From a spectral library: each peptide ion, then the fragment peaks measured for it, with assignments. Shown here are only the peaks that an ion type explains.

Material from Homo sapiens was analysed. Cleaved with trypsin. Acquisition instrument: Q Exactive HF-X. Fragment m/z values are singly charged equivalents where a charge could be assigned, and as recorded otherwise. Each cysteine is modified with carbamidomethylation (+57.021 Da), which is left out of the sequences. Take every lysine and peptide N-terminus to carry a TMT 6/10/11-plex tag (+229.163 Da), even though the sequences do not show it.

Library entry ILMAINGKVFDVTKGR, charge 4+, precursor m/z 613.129
(2449.500 100) "precursor",
(230.171 61) "cleaved tag",
(395.262 58) "y5++",
(1660.990 27) "b11",
(658.418 22) "b4",
(343.255 20) "b1",
(2107.254 19) "y15",
(587.381 17) "b3",
(120.081 15) "Imm-F",
(456.339 14) "b2",
(315.260 13) "a1",
(1994.167 13) "y14",
(175.119 12) "y1",
(1863.126 11) "y13",
(1679.008 10) "y11",
(1299.826 8) "b8",
(1564.963 8) "y10",
(1792.095 7) "y12",
(1051.613 7) "y7",
(771.501 6) "b5",
(1150.682 6) "y8",
(789.517 5) "y5"
Posterior probability: 99%

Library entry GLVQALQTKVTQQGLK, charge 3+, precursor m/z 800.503
(230.171 100) "cleaved tag",
(2399.503 33) "precursor",
(376.277 27) "y1",
(400.277 10) "b2",
(1397.889 9) "b9",
(627.404 8) "b4",
(499.345 7) "b3",
(546.383 6) "y3",
(287.192 6) "b1",
(903.549 5) "y6",
(372.282 5) "a2",
(1496.961 4) "b10"
Posterior probability: 99%